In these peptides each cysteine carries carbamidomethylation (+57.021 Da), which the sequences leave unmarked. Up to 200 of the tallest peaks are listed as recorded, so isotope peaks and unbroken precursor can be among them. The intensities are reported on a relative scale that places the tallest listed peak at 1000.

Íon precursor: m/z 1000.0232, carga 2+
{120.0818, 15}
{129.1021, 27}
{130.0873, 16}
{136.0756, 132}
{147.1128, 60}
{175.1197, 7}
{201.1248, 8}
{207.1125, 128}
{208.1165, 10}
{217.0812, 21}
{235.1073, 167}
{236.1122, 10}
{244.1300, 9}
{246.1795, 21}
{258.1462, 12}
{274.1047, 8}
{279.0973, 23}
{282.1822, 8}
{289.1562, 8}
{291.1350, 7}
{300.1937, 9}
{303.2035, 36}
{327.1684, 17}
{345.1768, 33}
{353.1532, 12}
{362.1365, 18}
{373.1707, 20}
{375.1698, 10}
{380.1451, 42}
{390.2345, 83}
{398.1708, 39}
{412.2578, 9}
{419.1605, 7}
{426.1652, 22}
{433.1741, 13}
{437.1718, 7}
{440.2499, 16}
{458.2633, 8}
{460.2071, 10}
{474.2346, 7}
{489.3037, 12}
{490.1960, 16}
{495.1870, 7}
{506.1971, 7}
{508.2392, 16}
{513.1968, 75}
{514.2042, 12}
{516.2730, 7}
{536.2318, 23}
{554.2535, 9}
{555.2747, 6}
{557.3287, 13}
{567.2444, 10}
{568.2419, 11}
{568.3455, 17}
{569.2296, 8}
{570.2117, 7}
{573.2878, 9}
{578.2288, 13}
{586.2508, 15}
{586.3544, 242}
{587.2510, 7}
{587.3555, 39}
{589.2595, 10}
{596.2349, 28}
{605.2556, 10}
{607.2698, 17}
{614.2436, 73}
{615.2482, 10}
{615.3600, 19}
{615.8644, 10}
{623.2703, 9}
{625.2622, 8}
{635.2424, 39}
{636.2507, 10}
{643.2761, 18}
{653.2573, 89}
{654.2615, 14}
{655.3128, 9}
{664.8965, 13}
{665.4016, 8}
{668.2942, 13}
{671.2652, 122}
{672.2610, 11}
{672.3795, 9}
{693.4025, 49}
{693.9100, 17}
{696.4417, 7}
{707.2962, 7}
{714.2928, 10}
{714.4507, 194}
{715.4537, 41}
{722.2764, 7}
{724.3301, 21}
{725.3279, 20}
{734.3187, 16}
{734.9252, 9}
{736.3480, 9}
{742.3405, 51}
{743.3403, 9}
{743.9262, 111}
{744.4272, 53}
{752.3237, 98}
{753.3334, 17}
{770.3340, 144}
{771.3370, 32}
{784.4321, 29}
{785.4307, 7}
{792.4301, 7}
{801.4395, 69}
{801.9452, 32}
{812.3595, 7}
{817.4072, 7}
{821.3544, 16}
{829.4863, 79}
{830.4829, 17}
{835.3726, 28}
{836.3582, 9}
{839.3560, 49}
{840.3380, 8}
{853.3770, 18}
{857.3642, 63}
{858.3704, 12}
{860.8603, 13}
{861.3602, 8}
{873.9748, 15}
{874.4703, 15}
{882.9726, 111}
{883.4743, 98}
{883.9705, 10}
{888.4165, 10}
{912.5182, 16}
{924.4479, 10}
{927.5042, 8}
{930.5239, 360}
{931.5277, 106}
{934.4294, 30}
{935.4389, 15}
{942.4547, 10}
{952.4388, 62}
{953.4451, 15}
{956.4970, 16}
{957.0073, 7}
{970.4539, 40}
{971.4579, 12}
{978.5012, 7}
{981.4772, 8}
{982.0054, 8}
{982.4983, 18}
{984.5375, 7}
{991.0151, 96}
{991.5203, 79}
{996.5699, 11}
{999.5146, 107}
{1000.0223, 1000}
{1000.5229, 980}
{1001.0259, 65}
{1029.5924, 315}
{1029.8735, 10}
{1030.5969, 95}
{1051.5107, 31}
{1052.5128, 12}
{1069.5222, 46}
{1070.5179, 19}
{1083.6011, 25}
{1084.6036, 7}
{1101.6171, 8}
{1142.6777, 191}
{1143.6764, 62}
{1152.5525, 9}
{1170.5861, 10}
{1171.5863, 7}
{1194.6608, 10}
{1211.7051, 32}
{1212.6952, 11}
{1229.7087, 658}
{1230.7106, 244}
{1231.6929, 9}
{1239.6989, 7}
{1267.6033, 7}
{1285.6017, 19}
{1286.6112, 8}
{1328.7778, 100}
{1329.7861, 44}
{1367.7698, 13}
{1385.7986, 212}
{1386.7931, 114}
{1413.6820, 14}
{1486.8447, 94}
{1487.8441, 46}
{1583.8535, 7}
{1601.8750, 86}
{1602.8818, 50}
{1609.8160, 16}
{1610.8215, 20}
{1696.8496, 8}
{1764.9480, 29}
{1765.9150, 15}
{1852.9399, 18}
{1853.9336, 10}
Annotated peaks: [(1000.0223, "precursor²⁺"), (1000.5229, "precursor²⁺ isotope"), (1229.7087, "y12"), (930.5239, "y9"), (1029.5924, "y10"), (1230.7106, "y12 isotope"), (586.3544, "y6"), (1385.7986, "y14"), (714.4507, "y7"), (1142.6777, "y11"), (235.1073, "b2"), (770.3340, "b7"), (136.0756, "Y immonium"), (207.1125, "a2"), (671.2652, "b6"), (1386.7931, "y14 isotope"), (882.9726, "y17²⁺"), (743.9262, "y15²⁺"), (931.5277, "y9 isotope"), (1328.7778, "y13"), (883.4743, "y17²⁺ isotope"), (752.3237, "b7-H2O"), (991.0151, "precursor-H2O²⁺"), (1030.5969, "y10 isotope"), (1486.8447, "y15"), (653.2573, "b6-H2O"), (1601.8750, "y16"), (390.2345, "y4"), (829.4863, "y8"), (991.5203, "precursor-H2O²⁺ isotope"), (513.1968, "b4"), (614.2436, "b5"), (801.4395, "y16²⁺"), (1001.0259, "precursor²⁺ 2nd isotope"), (857.3642, "b8"), (952.4388, "b9-H2O"), (1143.6764, "y11 isotope"), (147.1128, "y1"), (744.4272, "y15²⁺ isotope"), (742.3405, "a7"), (1602.8818, "y16 isotope"), (839.3560, "b8-H2O"), (693.4025, "y14²⁺"), (1069.5222, "b10"), (1487.8441, "y15 isotope"), (1329.7861, "y13 isotope"), (380.1451, "YDT internal"), (715.4537, "y7 isotope"), (970.4539, "b9"), (398.1708, "b3"), (587.3555, "y6 isotope"), (303.2035, "y3"), (345.1768, "TDK internal"), (771.3370, "b7 isotope"), (1211.7051, "y12-H2O"), (801.9452, "y16²⁺ isotope"), (1051.5107, "b10-H2O"), (1764.9480, "y17"), (596.2349, "b5-H2O"), (129.1021, "y1-H2O"), (279.0973, "YD internal"), (426.1652, "FYD internal"), (217.0812, "DT internal"), (246.1795, "y2"), (373.1707, "DTGV internal"), (1610.8215, "b15 isotope"), (615.3600, "y12²⁺"), (1285.6017, "b12"), (1070.5179, "b10 isotope"), (1852.9399, "b18"), (362.1365, "YDT-H2O internal"), (643.2761, "a6"), (830.4829, "y8 isotope"), (753.3334, "b7-H2O isotope"), (327.1684, "TDK-H2O internal"), (568.3455, "y6-H2O"), (693.9100, "y14²⁺ isotope"), (1609.8160, "b15"), (130.0873, "y1-NH3"), (440.2499, "DKPV internal"), (956.4970, "y18²⁺"), (912.5182, "y9-H2O"), (120.0818, "F immonium"), (873.9748, "y17-H2O²⁺"), (586.2508, "a5"), (953.4451, "b9-H2O isotope"), (874.4703, "y17-H2O²⁺ isotope"), (654.2615, "b6-H2O isotope"), (1413.6820, "b13"), (664.8965, "y13²⁺"), (514.2042, "b4 isotope"), (1052.5128, "b10-H2O isotope"), (971.4579, "b9 isotope"), (489.3037, "y5"), (258.1462, "TGV internal"), (858.3704, "b8 isotope"), (236.1122, "b2 isotope"), (615.8644, "y12²⁺ isotope"), (942.4547, "a9"), (883.9705, "y17²⁺ 2nd isotope"), (1853.9336, "b18 isotope"), (208.1165, "a2 isotope"), (615.2482, "b5 isotope"), (244.1300, "DK internal"), (1152.5525, "b11-H2O"), (300.1937, "VSL internal"), (412.2578, "KPVS internal"), (734.9252, "y15-H2O²⁺"), (743.3403, "a7 isotope"), (1286.6112, "b12 isotope"), (201.1248, "SL internal"), (1696.8496, "b16"), (274.1047, "DTG internal"), (282.1822, "VSL-H2O internal"), (665.4016, "y13²⁺ isotope"), (957.0073, "y18²⁺ isotope"), (792.4301, "y16-H2O²⁺"), (696.4417, "y7-H2O"), (1583.8535, "y16-H2O"), (587.2510, "a5 isotope"), (495.1870, "b4-H2O")]
Match: SFYDTGVSLVTDKPVSGVK (high, 99%)
Chemical formula: C90H143N21O30 | Calculated mass: 1998.0310 Da | Matched intensity: 90% | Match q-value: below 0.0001 | Measured neutral mass: 1998.032 Da

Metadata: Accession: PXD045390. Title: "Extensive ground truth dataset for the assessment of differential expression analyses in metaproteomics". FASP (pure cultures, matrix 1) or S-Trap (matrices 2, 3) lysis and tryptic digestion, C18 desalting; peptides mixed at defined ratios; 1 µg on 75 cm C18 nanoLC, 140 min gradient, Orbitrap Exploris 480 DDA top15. The protein sample was treated with trypsin for digestion. Acquisition: HCD on Orbitrap Exploris 480.